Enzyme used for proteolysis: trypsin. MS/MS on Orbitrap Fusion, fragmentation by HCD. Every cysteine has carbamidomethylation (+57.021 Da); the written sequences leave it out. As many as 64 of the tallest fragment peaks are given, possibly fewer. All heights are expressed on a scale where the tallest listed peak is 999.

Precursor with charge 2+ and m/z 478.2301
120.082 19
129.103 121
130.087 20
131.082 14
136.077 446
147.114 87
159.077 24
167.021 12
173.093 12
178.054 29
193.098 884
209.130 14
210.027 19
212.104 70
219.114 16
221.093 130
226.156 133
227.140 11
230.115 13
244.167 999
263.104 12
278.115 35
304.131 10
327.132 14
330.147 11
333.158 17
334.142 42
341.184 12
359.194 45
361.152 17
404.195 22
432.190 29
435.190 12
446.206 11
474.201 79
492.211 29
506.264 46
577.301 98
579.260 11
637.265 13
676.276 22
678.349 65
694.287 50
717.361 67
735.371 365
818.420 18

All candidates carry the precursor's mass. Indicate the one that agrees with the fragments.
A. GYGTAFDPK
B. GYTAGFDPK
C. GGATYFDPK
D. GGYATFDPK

Option: A; peptide: GYGTAFDPK.

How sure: secure
Annotated peaks:
120.082 → immonium F
129.103 → y1-18
130.087 → y1-17
131.082 → int. GT-28
136.077 → immonium Y
147.114 → y1
159.077 → int. GT
173.093 → int. TA
193.098 → a2
212.104 → int. GTA-18
219.114 → int. AF
221.093 → b2
226.156 → y2-18
227.140 → y2-17
230.115 → int. GTA
244.167 → y2
263.104 → int. FD
278.115 → b3
334.142 → int. AFD
341.184 → y3-18
359.194 → y3
361.152 → b4-18
432.190 → b5-18
435.190 → int. TAFD
506.264 → y4
577.301 → y5
579.260 → b6-18
678.349 → y6
694.287 → b7-18
717.361 → y7-18
735.371 → y7